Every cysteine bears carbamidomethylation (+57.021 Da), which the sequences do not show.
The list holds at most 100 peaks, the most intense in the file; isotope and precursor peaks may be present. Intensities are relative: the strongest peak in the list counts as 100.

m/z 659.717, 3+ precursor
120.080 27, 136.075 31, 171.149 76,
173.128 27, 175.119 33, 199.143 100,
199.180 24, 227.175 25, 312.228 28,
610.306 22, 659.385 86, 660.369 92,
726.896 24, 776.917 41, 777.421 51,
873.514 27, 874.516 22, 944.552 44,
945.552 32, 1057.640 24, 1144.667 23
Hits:
1. VVILTGYSSIATAVEAVKR [0.90]
Modifications: none
Molecular formula: C89H153N23O27
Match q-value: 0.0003
Measured neutral mass: 1976.129 Da
Fragment matches: 199.143 [b2]; 171.149 [a2]; 777.421 [y15^2+ 13C]; 944.552 [y9]; 776.917 [y15^2+]; 175.119 [y1]; 945.552 [y9 13C]; 136.075 [Imm-Y]; 312.228 [b3]; 873.514 [y8]; 227.175 [internal-IL]; 1057.640 [y10]; 199.180 [internal-IL-CO]; 1144.667 [y11]; 874.516 [y8 13C]

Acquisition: Proteolysis: trypsin. Which instrument? Orbitrap Astral.